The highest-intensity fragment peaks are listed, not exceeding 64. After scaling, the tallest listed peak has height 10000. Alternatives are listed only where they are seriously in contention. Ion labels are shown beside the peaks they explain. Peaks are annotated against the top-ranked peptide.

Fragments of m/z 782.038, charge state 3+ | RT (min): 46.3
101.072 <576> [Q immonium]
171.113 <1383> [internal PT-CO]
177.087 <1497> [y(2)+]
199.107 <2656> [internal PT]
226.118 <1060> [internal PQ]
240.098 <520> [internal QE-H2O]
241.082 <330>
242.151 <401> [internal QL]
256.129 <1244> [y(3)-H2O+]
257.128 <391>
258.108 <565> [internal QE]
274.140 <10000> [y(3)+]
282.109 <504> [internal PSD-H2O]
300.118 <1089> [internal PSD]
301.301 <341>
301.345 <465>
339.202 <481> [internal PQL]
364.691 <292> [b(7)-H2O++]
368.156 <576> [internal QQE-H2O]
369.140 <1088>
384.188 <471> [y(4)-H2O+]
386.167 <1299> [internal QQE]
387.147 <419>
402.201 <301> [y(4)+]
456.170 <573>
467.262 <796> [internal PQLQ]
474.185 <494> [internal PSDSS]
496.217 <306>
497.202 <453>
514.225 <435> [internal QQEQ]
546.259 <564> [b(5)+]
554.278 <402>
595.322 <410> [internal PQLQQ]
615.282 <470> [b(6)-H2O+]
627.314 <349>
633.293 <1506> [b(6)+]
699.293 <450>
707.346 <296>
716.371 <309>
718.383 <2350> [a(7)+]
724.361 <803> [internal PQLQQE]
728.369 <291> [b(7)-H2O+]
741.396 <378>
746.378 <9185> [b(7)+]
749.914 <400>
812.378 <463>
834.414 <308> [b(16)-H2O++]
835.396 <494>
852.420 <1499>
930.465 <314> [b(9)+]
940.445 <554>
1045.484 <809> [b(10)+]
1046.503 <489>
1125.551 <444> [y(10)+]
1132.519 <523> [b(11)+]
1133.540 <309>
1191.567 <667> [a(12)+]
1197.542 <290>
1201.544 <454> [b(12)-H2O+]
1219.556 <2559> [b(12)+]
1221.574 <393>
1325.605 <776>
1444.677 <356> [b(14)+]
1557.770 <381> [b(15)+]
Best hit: SRSSQSLPSDSSPQLQQEQPTG
Confidence in the match: 99%
Could also be: -
Modifications: none
Chemical formula: C94H154N30O40
Calculated monoisotopic mass: 2343.0939 Da
Matched intensity: 80%
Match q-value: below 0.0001
Protein: Synaptojanin-1 (Synj1, Q8CHC4)
Location: 1288-1309
Taxon: Mus musculus
Measured neutral mass: 2343.092 Da
Order not fixed by the main ion series: S1-Q5, P8-S9, P13-Q14, Q16-E18, T21-G22

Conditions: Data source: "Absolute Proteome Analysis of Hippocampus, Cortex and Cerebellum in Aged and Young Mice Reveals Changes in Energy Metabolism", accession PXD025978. Species: Mus musculus. Sample conditions: strain: C57BL/10J; extract: SDS lysate, MED FASP LysC and trypsin digest. Digested with trypsin. The instrument was Q Exactive HF, and the fragmentation method was HCD.